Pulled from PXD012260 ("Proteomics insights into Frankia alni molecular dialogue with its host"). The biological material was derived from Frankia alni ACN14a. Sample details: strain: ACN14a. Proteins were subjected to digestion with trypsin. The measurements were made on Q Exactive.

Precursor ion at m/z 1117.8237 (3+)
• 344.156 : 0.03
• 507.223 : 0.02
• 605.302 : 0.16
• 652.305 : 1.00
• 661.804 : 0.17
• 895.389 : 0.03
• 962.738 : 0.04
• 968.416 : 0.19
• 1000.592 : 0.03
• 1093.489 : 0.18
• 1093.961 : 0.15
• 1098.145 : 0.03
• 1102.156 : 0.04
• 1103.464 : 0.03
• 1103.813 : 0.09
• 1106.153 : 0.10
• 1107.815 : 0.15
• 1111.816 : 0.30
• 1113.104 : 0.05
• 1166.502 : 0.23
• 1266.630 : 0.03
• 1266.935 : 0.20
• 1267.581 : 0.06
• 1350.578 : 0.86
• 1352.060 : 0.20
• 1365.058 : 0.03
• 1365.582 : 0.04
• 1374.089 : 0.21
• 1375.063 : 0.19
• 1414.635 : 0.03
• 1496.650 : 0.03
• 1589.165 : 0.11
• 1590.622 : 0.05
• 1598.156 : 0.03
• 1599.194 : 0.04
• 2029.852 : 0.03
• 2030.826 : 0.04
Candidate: GYVERPSGSGGSGSGGSGSGYGERPSSGADAGYGER
Estimated confidence: 60%
Lower-ranked matches: anything else, 40%
Neutral mass: 3350.449 Da
Explained peaks: y6 = 652.305; y9 = 895.389; y12 = 1166.502; y13++ = 661.804; y31++ = 1374.089; b5 = 605.302; b23 = 2029.852; b24++ = 1093.489; b30++ = 1350.578; b32++ = 1414.635; b35++ = 1589.165; y3-NH3 = 344.156; y4-NH3 = 507.223; y31-H2O++ = 1365.058; y31-NH3++ = 1365.582; p-H2O+++ = 1111.816